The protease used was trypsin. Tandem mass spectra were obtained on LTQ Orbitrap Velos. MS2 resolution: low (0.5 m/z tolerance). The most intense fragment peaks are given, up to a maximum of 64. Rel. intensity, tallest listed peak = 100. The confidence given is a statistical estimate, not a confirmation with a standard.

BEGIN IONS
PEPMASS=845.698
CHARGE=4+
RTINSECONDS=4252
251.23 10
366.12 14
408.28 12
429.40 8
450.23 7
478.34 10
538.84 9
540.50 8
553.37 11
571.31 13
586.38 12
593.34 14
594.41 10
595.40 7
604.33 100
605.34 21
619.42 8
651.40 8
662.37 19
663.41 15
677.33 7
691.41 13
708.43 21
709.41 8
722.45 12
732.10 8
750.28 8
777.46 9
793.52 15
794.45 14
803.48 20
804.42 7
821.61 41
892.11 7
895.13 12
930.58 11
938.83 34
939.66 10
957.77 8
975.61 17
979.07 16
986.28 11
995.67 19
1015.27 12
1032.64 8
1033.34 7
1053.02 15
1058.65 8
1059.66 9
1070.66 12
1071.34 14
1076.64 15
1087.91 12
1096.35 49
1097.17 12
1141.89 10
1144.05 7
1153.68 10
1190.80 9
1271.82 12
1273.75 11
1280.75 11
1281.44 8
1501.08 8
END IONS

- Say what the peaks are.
  - y3, 408.28
- y5, 604.33
- y15(2+), 895.13
- y16(2+), 938.83
- y18(2+), 1053.02
- y19(2+), 1096.35
- b5, 478.34
- b6, 593.34
- b7, 708.43
- b10, 975.61
- b11, 1076.64
- b11(2+), 538.84
- b19(2+), 979.07
- b21(3+), 722.45
- y5-H2O, 586.38
- b8-H2O, 803.48
- b11-H2O, 1058.65
- a8, 793.52
- b8 or y22(3+), 821.61
- y9-NH3 or y29(3+), 1070.66
- y5 isotope, 605.34
- b7 isotope, 709.41
- b8-H2O isotope, 804.42

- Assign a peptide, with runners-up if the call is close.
  AVGHLDDLPGTLSDLSDLHAHKLRVDPVNFK 0.99

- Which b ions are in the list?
  b5, b6, b7, b10, b11, b19 and b21.

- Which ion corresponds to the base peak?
  That's y5 at m/z 604.33, in other words the last 5 residues (PVNFK), charge 1+.